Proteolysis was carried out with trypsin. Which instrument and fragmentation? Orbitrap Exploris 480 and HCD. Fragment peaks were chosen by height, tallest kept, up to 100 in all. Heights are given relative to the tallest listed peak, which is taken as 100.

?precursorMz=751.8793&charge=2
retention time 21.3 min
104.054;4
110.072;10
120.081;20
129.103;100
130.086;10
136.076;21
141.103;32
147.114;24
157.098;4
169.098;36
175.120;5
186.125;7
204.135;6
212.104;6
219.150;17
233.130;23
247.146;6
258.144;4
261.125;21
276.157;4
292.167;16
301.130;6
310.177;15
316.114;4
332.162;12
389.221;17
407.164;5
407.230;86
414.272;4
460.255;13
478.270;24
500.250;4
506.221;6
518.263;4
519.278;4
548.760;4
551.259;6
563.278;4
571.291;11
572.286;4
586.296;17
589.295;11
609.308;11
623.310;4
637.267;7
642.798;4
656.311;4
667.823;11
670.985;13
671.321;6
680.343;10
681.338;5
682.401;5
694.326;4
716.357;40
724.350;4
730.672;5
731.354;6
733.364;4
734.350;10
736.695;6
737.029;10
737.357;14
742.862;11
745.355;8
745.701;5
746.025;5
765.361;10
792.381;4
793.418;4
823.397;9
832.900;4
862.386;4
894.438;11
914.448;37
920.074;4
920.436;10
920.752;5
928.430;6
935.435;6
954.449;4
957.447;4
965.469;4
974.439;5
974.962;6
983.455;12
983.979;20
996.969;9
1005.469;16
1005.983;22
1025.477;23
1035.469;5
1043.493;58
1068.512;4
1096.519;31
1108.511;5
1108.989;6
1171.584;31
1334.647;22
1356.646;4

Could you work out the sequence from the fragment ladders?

The 2+ precursor ion, m/z 751.8793, has neutral mass 1501.744 Da.

y series, read from the C-terminus, starting from water plus a proton (19.018):
y1 147.114: +128.096 = K
y2 310.177: +163.063 = Y
y3 407.230: +97.053 = P
y4 478.270: +71.040 = A
y5 609.308: +131.038 = M
y6 680.343: +71.035 = A
y8 914.448: +234.105 = a mass that would fit A + Y, or F + S, or H + P
y9 1043.493: +129.045 = E
y10 1171.584: +128.091 = K
y11 1334.647: +163.063 = Y
Spacing between the final y ion and MH+: 168.10 = a mass that would fit A + P

We read the b series from the N-terminus, starting from a proton (1.007):
b2 169.098: +168.091 = a mass that would fit A + P
b3 332.162: +163.064 = Y
b4 460.255: +128.093 = K
b5 589.295: +129.040 = E
b7 823.397: +234.102 = a mass that would fit A + Y, or F + S, or H + P
b8 894.438: +71.041 = A
b9 1025.477: +131.039 = M
b10 1096.519: +71.042 = A
b12 1356.646: +260.127 = a mass that would fit L/I + M(+15.99), or P + Y
MH+ minus water minus the last b ion: 128.09 = K

From these steps alone: (168.091 Da)YKE(234.102 Da)AMAPYK.

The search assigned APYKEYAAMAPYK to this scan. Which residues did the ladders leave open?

AP accounts for the 168.091 gap (calc. 168.090).
YA accounts for the 234.102 gap (calc. 234.100).
Calculated mass 1501.728 Da; observed 1501.744 Da.

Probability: 0.99
Fragment annotation: y1 147.11, y2 310.18, y3 407.23, y4 478.27, y5 609.31, y6 680.34, y8 914.45, y9 1043.49, y10 1171.58, y10^2 586.30, y11 1334.65, y11^2 667.82, y12^2 716.36, b2 169.10, b3 332.16, b4 460.26, b5 589.30, b7 823.40, b8 894.44, b9 1025.48, b10 1096.52, b10^2 548.76, b12 1356.65, y1-H2O 129.10, y1-NH3 130.09, y2-H2O 292.17, y3-H2O 389.22, b5-H2O 571.29, b6-H2O 734.35, a2 141.10, p-H2O^2 742.86, int. PY-CO 233.13, int. KE 258.14, int. PY 261.13, int. PYKE 518.26, imm M 104.05, imm Y 136.08